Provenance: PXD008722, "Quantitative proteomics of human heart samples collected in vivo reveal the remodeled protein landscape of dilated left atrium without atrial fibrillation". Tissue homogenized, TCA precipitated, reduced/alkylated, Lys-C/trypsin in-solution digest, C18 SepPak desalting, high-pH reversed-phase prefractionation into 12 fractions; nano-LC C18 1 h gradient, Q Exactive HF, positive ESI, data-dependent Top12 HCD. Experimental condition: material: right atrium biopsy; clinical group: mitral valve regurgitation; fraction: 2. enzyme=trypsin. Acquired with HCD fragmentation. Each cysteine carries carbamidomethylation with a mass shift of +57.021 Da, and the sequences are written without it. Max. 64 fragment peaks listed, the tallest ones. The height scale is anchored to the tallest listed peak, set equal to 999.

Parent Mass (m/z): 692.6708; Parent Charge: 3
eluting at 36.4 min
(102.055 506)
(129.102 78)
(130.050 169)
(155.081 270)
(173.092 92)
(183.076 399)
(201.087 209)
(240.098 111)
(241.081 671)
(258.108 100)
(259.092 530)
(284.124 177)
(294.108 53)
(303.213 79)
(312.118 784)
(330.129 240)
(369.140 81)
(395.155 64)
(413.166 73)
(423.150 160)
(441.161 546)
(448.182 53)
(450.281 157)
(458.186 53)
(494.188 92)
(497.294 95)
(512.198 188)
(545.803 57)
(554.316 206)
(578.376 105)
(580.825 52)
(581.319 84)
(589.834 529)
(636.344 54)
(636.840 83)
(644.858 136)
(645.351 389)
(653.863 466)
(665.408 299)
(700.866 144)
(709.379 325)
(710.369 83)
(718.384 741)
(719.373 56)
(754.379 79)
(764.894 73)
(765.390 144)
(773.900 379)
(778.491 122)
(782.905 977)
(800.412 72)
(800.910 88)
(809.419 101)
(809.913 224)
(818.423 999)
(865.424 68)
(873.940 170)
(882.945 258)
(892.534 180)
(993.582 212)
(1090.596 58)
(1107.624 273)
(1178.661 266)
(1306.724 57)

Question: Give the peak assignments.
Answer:
- 303.213: y2 +RK
- 450.281: y3 +F
- 578.376: y4 +K
- 665.408: y5 +S
- 778.491: y6 +L
- 892.534: y7 +N
- 993.582: y8 +T
- 497.294: y8 2+
- 1107.624: y9 +N
- 554.316: y9 2+
- 1178.661: y10 +A
- 589.834: y10 2+
- 1306.724: y11 +Q
- 653.863: y11 2+
- 718.384: y12 2+ +E
- 782.905: y13 2+ +E
- 818.423: y14 2+ +A
- 882.945: y15 2+ +E
- 183.076: b2 +[Gln->pyro-Glu]-QA
- 312.118: b3 +E
- 441.161: b4 +E
- 512.198: b5 +A
- 129.102: y1-H2O
- 1090.596: y9-NH3
- 545.803: y9-NH3 2+
- 580.825: y10-H2O 2+
- 581.319: y10-NH3 2+
- 644.858: y11-H2O 2+
- 645.351: y11-NH3 2+
- 709.379: y12-H2O 2+
- 773.900: y13-H2O 2+
- 809.419: y14-H2O 2+
- 809.913: y14-NH3 2+
- 873.940: y15-H2O 2+
- 294.108: b3-H2O
- 423.150: b4-H2O
- 494.188: b5-H2O
- 155.081: a2
- 284.124: a3
- 413.166: a4
- 173.092: int. AE-CO
- 201.087: int. AE
- 240.098: int. EQ-H2O
- 241.081: int. EE-H2O
- 258.108: int. EQ
- 259.092: int. EE
- 330.129: int. AEE
- 458.186: int. AEEQ
- 102.055: immonium E

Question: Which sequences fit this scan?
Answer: [Gln->pyro-Glu]-QAEEAEEQANTNLSKFRK [99%]

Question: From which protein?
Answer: Myosin-6 (MYH6, P13533), residues 1883 to 1900 (other genes whose proteins hold it: 1).

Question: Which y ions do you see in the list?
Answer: y2, y3, y4, y5, y6, y7, y8, y9, y10, y11, y12, y13, y14 and y15.

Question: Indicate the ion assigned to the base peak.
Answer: m/z 818.423 is identified as y14 2+, representing the last 14 residues (AEEQANTNLSKFRK), charge 2+.

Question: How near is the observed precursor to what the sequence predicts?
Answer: Calculation gives m/z 692.6713, hence an error of -0.7 ppm.